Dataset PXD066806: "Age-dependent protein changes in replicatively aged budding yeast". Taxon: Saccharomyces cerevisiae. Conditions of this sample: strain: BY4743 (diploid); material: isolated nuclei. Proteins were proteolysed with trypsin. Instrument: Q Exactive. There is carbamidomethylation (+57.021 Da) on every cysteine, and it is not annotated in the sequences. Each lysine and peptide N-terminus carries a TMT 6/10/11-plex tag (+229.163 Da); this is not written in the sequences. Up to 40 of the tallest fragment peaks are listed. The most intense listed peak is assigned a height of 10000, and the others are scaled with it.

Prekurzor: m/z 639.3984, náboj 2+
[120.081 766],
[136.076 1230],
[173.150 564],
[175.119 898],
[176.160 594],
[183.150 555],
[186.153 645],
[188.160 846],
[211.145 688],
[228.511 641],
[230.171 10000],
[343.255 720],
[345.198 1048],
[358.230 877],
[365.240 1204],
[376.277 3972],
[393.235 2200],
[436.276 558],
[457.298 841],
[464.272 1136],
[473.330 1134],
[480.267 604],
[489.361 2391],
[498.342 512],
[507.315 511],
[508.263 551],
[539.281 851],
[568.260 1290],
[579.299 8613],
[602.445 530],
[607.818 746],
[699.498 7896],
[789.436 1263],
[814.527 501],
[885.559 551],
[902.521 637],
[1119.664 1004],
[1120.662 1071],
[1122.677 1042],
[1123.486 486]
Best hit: YADPLLK (99%)
Modified residues: only the fixed ones
Bonds covered: 6 of 6
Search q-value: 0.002
Residues the ladder does not order: none
Ion assignments: 136.076 imm. Y, 183.150 int. PL-CO, 211.145 int. PL, 230.171 whole tag, 365.240 a1, 376.277 y1, 393.235 b1, 436.276 a2, 464.272 b2, 489.361 y2, 579.299 b3, 602.445 y3, 699.498 y4, 789.436 b5, 814.527 y5, 885.559 y6, 902.521 b6